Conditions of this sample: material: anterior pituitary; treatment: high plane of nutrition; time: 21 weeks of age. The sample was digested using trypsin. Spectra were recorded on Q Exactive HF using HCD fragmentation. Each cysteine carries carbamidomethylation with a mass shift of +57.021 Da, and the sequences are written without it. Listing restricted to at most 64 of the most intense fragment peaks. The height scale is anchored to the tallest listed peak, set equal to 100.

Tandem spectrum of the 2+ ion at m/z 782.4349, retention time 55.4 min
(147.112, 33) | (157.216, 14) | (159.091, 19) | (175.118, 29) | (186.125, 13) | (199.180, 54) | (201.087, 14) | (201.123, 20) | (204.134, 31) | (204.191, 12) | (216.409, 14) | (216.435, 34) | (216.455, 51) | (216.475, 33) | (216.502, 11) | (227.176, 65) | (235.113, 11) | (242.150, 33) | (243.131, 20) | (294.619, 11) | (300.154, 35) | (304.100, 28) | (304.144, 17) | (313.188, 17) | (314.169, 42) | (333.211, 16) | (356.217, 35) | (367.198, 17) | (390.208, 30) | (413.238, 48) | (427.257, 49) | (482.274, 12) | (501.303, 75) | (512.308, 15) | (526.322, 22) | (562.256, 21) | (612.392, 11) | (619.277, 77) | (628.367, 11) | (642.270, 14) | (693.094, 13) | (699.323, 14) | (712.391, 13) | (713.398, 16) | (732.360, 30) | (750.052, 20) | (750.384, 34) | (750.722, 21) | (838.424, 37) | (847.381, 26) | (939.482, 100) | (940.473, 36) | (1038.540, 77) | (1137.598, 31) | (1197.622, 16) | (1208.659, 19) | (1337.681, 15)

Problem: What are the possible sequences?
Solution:
* ILEAVVTSSYPASVK | almost certain, 99%

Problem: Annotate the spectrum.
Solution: y1 at 147.112 | y3 at 333.211 | y5 at 501.303 | y8 at 838.424 | y9 at 939.482 | y10 at 1038.540 | y11 at 1137.598 | y12 at 1208.659 | y13 at 1337.681 | b2 at 227.176 | b3 at 356.217 | b4 at 427.257 | b5 at 526.322 | y7-H2O++ at 367.198 | a2 at 199.180 | internal EAV at 300.154 | internal LEA at 314.169 | internal LEAV at 413.238

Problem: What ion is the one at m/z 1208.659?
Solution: Ion y12 is the peak at m/z 1208.659: the last 12 residues (AVVTSSYPASVK), charge 1+.